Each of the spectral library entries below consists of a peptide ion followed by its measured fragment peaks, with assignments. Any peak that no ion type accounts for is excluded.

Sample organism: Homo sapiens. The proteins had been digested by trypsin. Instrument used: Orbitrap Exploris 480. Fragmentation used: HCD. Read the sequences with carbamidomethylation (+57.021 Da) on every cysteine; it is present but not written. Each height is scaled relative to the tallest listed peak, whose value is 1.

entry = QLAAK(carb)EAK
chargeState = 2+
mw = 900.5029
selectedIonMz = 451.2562
Ion m/z	I(rel)	annotation
129.102	0.940	y1-H2O
130.086	0.302	y1-NH3
147.112	0.611	y1
200.138	0.143	y2-H2O
214.154	0.579	a2
218.149	0.521	y2
224.138	0.175	b2-H2O
225.124	0.177	b2-NH3
242.150	0.182	b2
296.159	0.410	b3-NH3
322.174	0.152	y6-NH3²⁺
329.182	0.289	y3-H2O
330.687	0.234	y6²⁺
347.190	0.186	y3
367.196	0.205	b4-NH3
442.254	0.992	parent-H2O²⁺
501.264	0.365	y4-NH3
518.292	0.296	y4
572.300	0.368	y5-NH3
589.330	0.442	y5
643.337	0.561	y6-NH3
660.363	1.000	y6
Reliability: fairly confident, 90%